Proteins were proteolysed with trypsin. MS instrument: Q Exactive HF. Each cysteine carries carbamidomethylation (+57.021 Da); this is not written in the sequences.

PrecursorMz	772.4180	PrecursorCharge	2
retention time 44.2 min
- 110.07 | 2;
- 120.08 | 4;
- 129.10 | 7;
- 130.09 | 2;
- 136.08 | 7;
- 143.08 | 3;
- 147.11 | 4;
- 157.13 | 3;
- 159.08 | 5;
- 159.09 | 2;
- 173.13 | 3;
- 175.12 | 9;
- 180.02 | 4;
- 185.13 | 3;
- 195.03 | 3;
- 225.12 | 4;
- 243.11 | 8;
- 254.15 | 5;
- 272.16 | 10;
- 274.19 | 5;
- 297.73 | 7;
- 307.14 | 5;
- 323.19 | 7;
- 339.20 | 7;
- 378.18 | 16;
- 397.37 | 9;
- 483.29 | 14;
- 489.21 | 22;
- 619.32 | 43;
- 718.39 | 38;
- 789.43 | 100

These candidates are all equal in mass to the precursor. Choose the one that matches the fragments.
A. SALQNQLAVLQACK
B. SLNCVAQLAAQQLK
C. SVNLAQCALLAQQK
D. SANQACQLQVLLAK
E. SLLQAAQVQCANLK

Answer A: SALQNQLAVLQACK. Number of matched b and y ions: 8 for A, 1 for B, 1 for C, 2 for D and 1 for E.

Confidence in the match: very strong, 99%
Interpreted peaks: y7 = 789.43, y5 = 619.32, y6 = 718.39, y4-NH3 = 489.21, y3 = 378.18, b3 = 272.16, y1-H2O = 129.10, y2 = 307.14, b2 = 159.08, b3-H2O = 254.15, y1 = 147.11, internal AL = 185.13, internal AL-CO = 157.13, y1-NH3 = 130.09